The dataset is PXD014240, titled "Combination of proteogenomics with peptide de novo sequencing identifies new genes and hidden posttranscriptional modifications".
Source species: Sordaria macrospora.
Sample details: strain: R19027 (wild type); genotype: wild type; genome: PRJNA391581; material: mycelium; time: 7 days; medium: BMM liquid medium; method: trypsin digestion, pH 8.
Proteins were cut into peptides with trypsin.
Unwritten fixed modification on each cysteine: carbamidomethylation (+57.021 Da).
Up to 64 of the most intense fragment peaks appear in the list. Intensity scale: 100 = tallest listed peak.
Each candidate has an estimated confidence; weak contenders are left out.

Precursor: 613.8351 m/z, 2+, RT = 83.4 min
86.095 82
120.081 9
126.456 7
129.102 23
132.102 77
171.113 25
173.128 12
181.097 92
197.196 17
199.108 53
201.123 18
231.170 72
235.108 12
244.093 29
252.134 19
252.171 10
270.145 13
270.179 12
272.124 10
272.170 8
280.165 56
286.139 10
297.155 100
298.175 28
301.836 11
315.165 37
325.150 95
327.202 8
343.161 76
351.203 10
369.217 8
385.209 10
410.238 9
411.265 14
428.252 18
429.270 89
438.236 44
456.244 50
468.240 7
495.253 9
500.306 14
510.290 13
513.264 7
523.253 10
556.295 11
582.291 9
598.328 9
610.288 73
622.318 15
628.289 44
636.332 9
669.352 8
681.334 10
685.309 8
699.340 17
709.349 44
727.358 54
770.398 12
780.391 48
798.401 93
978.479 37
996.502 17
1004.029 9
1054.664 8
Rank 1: EGGVLGDVAPTVL
Confidence: 99%
Runners-up: none
Molecular formula: C54H91N13O19 | Mass error: +0.2 ppm | Explained intensity: 80% | Source protein: 2,3-bisphosphoglycerate-independent phosphoglycerate mutase (SMACR_03693, A0A8S9A4J1) | Organism: Sordaria macrospora | Order not fixed by the main ion series: E1-G3, P10-T11
Ion assignments: 132.102 is y1, 231.170 is y2, 429.270 is y4, 500.306 is y5, 244.093 is b3, 343.161 is b4, 456.244 is b5, 513.264 is b6, 628.289 is b7, 727.358 is b8, 798.401 is b9, 996.502 is b11, 411.265 is y4-H2O, 325.150 is b4-H2O, 438.236 is b5-H2O, 495.253 is b6-H2O, 610.288 is b7-H2O, 709.349 is b8-H2O, 780.391 is b9-H2O, 978.479 is b11-H2O, 315.165 is a4, 428.252 is a5, 770.398 is a9, 171.113 is int. LG, 173.128 is int. TV-CO, 181.097 is int. PT-H2O, 199.108 is int. PT, 201.123 is int. TV, 252.134 is int. APT-H2O, 270.145 is int. APT, 270.179 is int. GVL, 272.124 is int. GDV, 280.165 is int. PTV-H2O, 286.139 is int. LGD, 298.175 is int. PTV, 327.202 is int. GGVL, 385.209 is int. VLGD, 86.095 is imm(L/I)